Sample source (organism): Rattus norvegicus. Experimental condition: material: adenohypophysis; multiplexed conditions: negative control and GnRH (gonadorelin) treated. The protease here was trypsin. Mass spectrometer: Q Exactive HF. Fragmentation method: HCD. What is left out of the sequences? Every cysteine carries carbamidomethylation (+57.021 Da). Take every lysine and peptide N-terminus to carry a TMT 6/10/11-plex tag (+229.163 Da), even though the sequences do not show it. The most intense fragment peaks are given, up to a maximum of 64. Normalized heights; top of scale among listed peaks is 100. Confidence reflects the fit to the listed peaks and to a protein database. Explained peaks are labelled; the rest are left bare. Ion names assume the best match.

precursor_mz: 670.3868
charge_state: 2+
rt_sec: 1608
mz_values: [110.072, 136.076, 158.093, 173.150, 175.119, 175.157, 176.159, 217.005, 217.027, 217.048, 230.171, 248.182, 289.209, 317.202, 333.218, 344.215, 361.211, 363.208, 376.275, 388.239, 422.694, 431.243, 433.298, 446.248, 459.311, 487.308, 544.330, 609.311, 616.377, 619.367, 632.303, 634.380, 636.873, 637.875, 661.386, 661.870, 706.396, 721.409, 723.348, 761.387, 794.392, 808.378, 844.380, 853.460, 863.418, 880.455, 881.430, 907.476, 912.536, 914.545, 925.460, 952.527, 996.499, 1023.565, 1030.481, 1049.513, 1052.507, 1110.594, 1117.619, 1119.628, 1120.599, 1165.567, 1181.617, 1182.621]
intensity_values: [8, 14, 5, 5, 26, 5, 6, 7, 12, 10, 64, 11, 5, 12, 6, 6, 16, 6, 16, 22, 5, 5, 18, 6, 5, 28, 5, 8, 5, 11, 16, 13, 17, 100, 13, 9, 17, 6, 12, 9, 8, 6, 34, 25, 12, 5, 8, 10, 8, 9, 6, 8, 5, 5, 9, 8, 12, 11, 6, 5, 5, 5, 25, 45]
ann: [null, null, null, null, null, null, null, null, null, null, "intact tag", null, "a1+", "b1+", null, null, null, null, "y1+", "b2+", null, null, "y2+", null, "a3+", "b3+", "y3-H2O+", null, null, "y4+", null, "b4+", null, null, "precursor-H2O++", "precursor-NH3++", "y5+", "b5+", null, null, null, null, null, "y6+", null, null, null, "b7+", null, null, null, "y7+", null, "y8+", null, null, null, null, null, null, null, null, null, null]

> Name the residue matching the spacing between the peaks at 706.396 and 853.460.
Here the gap is 147.064, a match for phenylalanine (F) with its residue mass of 147.068.

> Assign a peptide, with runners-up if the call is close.
1) SAVFSGEGK (confidence 99%)
Likely co-fragmented peptide: TDYNASVSVPDSSGPER (3+), giving y1+ (175.119) | b2+ (446.248) | b3+ (609.311) | y6+ (632.303) | b4+ (723.348) | b5+ (794.392) | y8+ (844.380) | y10+ (1030.481)